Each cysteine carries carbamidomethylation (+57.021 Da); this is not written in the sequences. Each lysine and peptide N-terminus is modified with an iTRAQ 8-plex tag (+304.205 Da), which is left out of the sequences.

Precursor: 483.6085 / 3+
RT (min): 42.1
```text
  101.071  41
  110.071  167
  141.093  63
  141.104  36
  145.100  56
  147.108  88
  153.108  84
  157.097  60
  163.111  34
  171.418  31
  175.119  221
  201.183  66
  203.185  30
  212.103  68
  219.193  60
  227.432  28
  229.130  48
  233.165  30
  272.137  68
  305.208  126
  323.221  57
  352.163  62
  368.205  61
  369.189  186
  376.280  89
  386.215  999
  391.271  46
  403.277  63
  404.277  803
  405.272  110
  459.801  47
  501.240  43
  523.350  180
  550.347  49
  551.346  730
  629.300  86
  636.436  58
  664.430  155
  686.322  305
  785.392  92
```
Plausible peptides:
#1 VFIVGGADPNR | 99%
Elemental formula: C58[13C]7H105N18[15N]O18; Calculated mass: 1447.8090 Da; Mass error: -3.7 ppm; Matched intensity: 75%; Backbone bonds with an ion: 8 of 10; Order taken from the database: G6-A7, P9-N10
Interpreted peaks:
* 175.119 = y1
* 386.215 = y3
* 501.240 = y4
* 629.300 = y6
* 686.322 = y7
* 785.392 = y8
* 404.277 = b1
* 551.346 = b2
* 664.430 = b3
* 272.137 = y2-NH3
* 368.205 = y3-H2O
* 369.189 = y3-NH3
* 376.280 = a1
* 523.350 = a2
* 636.436 = a3
* 157.097 = internal-VG
* 212.103 = internal-PN

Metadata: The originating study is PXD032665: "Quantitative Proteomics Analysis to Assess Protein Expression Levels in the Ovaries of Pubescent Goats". Sampled organism(s): Capra hircus. Sample details: strain: Anhui white goat; material: ovary; itraq mix: prepubertal and pubertal ovaries. The enzyme used for digestion was trypsin. Analysis was carried out on Q Exactive HF.